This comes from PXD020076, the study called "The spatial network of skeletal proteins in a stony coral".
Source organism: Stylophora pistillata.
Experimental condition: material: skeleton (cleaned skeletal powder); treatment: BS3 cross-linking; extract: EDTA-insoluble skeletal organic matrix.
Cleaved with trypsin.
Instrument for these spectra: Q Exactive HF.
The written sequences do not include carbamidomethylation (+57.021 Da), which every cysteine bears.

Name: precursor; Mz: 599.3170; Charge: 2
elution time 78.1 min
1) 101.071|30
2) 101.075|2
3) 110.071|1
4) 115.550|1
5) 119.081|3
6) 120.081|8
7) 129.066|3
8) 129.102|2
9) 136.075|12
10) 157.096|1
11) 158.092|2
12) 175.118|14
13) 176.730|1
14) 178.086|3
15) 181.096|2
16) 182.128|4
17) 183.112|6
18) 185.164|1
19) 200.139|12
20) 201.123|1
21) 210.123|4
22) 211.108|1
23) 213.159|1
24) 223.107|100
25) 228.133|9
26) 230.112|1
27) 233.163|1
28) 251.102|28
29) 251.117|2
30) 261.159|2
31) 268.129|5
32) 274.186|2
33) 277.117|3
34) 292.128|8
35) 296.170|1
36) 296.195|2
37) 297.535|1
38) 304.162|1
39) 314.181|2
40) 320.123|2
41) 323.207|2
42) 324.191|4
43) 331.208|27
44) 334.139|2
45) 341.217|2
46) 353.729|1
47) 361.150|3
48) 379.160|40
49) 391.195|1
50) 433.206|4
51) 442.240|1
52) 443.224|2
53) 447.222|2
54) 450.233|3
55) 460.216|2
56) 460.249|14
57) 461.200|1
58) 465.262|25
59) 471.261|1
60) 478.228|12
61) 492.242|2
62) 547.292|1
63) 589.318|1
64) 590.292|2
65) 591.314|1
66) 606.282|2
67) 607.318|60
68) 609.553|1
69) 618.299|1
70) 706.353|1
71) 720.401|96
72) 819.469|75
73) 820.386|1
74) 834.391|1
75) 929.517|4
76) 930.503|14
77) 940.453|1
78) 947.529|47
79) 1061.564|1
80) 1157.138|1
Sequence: SYQVVFEAVR
Conf.: very strong, 99%
Close rivals: -
Cleavages seen: 5 of 9
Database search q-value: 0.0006
Organism: Stylophora pistillata
Peptide ends: one end was not made by the enzyme
Stretches of unproven order: S1-Y2, V5-A8
Fragment annotation: 101.071 -> imm Q, 120.081 -> imm F, 136.075 -> imm Y, 158.092 -> y1-NH3, 175.118 -> y1, 200.139 -> int. QV-CO, 223.107 -> a2, 228.133 -> int. QV, 251.102 -> b2, 274.186 -> y2, 277.117 -> int. FE, 292.128 -> int. YQ, 361.150 -> b3-H2O, 379.160 -> b3, 391.195 -> int. YQV, 447.222 -> int. VFEA, 450.233 -> a4, 460.216 -> b4-H2O, 461.200 -> b4-NH3, 465.262 -> y8-H2O²⁺, 478.228 -> b4, 706.353 -> b6-H2O, 720.401 -> y6, 819.469 -> y7, 929.517 -> y8-H2O, 930.503 -> y8-NH3, 947.529 -> y8